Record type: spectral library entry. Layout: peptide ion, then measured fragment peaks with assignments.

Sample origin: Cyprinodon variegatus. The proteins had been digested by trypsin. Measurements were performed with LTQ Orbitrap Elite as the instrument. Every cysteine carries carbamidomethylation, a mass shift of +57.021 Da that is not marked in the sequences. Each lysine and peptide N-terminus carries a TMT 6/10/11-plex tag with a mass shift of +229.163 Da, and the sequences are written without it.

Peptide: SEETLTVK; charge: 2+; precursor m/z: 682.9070
[173.150, 4] [186.153, 4] [188.160, 3] [230.170, 39] [tag ion] [251.248, 58]
[253.242, 54] [255.249, 100] [255.261, 50] [257.255, 29] [257.268, 23]
[261.269, 22] [289.208, 4] [a1] [317.202, 7] [b1] [376.276, 14] [y1] [418.250, 6] [a2]
[444.565, 6] [446.245, 8] [b2] [475.345, 7] [y2] [547.293, 6] [a3] [575.288, 15] [b3]
[576.392, 10] [y3] [632.308, 3] [648.341, 7] [a4] [658.325, 3] [b4-18] [676.335, 21] [b4]
[689.476, 5] [y4] [761.422, 6] [a5] [789.419, 12] [b5] [790.522, 4] [y5] [846.436, 3]
[872.456, 8] [b6-18] [890.468, 11] [b6] [919.570, 3] [y6] [971.527, 4] [b7-18] [989.533, 3] [b7]
[1207.677, 7] [1209.686, 19] [1320.774, 3] [1346.795, 3] [1364.803, 37] [prec]
How sure: almost certain

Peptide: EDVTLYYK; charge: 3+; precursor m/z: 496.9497
[136.076, 100] [Imm-Y] [230.170, 48] [tag ion] [249.160, 5] [251.248, 63] [255.249, 95]
[255.261, 51] [257.256, 40] [257.268, 24] [261.268, 27] [273.176, 18]
[299.140, 6] [313.182, 5] [345.197, 7] [359.214, 6] [b1] [376.276, 55] [y1]
[397.734, 7] [402.257, 8] [429.090, 22] [445.721, 8] [474.240, 76] [b2]
[530.350, 15] [539.339, 61] [y2] [545.312, 14] [a3] [573.308, 42] [b3] [630.328, 11]
[646.362, 10] [a4] [656.346, 39] [b4-18] [674.356, 53] [b4] [694.324, 18] [702.403, 20] [y3]
[759.445, 7] [a5] [787.441, 14] [b5] [975.399, 7] [1130.521, 10] [1143.584, 14]
[1177.548, 5] [1330.652, 7] [1332.663, 20] [1399.665, 5] [1488.783, 14]
How sure: almost certain

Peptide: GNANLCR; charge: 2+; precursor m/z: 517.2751
[133.043, 6] [Imm-C(cam)] [158.093, 4] [y1-17] [173.150, 4] [175.119, 17] [y1] [186.088, 4]
[186.153, 4] [230.171, 32] [tag ion] [251.248, 60] [253.242, 59] [255.248, 100]
[255.261, 42] [257.255, 38] [257.268, 24] [261.269, 25] [287.192, 5] [b1]
[318.123, 7] [y2-17] [331.219, 5] [376.276, 5] [401.234, 11] [b2] [429.088, 5]
[444.277, 8] [a3] [445.790, 16] [445.947, 16] [467.808, 4] [472.271, 15] [b3]
[545.251, 3] [y4-17] [558.320, 6] [a4] [586.315, 34] [b4] [671.404, 4] [a5] [699.401, 4] [b5]
[704.412, 3] [804.378, 5] [805.461, 4] [862.401, 3] [876.417, 9]
[877.477, 8] [878.424, 27] [878.496, 6] [879.508, 10] [1033.539, 21] [prec]
How sure: almost certain

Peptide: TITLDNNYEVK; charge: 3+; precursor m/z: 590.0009
[120.081, 6] [136.076, 29] [Imm-Y] [173.150, 11] [175.119, 10] [230.170, 46] [tag ion]
[247.198, 5] [251.247, 56] [253.242, 50] [255.248, 100] [255.261, 42]
[257.255, 36] [257.268, 23] [261.269, 21] [273.213, 12] [331.218, 10] [b1]
[376.276, 47] [y1] [429.090, 13] [444.303, 18] [b2] [475.344, 24] [y2] [491.280, 11]
[517.296, 53] [527.337, 11] [b3-18] [545.351, 19] [b3] [604.384, 15] [y3] [773.459, 21] [b5]
[806.389, 6] [857.871, 8] [887.498, 9] [b6] [1098.262, 6] [1108.499, 5]
[1211.288, 6] [1227.127, 5] [1256.905, 5] [1270.839, 5] [1379.920, 5]
[1443.774, 6] [1462.375, 6] [1600.508, 6] [1665.621, 6] [1763.138, 7]
How sure: almost certain